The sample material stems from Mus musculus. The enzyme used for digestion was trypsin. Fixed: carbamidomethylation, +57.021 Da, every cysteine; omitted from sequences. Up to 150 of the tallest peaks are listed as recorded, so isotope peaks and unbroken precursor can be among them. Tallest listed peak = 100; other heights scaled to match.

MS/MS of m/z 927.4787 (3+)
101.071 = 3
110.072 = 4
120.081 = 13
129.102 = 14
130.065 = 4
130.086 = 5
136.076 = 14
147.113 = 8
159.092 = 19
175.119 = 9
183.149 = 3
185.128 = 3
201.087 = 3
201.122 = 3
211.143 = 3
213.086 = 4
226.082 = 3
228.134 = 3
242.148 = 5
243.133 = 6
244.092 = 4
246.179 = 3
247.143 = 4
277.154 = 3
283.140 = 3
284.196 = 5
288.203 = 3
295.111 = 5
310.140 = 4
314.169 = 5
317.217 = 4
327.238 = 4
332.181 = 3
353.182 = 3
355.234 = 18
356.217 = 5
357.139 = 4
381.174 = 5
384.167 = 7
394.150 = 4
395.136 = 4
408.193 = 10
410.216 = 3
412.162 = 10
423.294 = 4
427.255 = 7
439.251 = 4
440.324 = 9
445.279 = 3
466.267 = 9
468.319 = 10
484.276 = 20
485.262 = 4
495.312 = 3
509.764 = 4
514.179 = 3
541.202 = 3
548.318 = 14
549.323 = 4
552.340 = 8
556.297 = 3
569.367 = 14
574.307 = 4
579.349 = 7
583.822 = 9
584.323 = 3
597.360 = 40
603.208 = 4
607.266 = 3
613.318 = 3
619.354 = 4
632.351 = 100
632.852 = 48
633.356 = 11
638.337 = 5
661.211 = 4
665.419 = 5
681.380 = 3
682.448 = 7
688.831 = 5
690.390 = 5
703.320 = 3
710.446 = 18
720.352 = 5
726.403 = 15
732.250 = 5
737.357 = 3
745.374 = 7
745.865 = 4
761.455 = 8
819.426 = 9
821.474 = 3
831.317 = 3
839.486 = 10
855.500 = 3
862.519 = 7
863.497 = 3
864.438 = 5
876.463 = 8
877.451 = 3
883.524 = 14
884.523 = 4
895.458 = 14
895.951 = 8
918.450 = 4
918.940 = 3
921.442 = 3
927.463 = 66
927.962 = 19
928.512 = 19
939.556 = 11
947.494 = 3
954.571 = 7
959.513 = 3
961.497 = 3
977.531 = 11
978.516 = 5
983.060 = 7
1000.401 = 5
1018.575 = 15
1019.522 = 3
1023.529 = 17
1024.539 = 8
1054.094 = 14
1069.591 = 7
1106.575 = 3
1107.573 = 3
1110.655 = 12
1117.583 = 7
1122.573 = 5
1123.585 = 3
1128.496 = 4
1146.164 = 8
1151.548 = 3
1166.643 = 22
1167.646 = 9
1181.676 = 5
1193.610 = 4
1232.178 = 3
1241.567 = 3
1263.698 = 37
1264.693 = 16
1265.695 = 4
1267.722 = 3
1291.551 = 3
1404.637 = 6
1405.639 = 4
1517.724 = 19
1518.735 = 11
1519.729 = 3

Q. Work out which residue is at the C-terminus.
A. Lysine, symbol K.

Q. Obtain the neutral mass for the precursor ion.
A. 2779.414 Da, which is the difference m/z − 1.00728 multiplied by 3.

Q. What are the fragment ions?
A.
y1 147.113
y2 246.179
y3 317.217
y4 445.279
y8 883.524
y9 954.571
y10 1069.591
y11 1166.643
y11++ 583.822
y12 1263.698
y12++ 632.351
b2 226.082
b3 412.162
b4 541.202
b8 1000.401
b9 1128.496
b10 1291.551
b11 1404.637
b12 1517.724
y1-H2O 129.102
y1-NH3 130.086
y19-H2O++ 1054.094
b3-H2O 394.150
b3-NH3 395.136
a3 384.167
internal-PPD 310.140
internal-PPDA 381.174
Q immonium 101.071
Y immonium 136.076
W immonium 159.092
y11++ iso1 584.323
y12++ iso1 632.852
y12++ iso2 633.356
y8 iso1 884.523
y11 iso1 1167.646
y12 iso1 1264.693
y12 iso2 1265.695
b11 iso1 1405.639
b12 iso1 1518.735
b12 iso2 1519.729

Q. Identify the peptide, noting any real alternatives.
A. (pyro)-QNWEDTKDKYLLPPDAPELVQAVK (confident)

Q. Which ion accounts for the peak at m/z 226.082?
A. m/z 226.082 is labelled b2, which refers to the first 2 residues (QN), charge 1+.

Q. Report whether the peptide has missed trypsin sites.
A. n = 2; after K7 and K9.

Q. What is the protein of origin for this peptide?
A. Nebulin (Neb, A0A571BF58), residues 169 to 192; the same sequence is also encoded elsewhere (other genes: 1).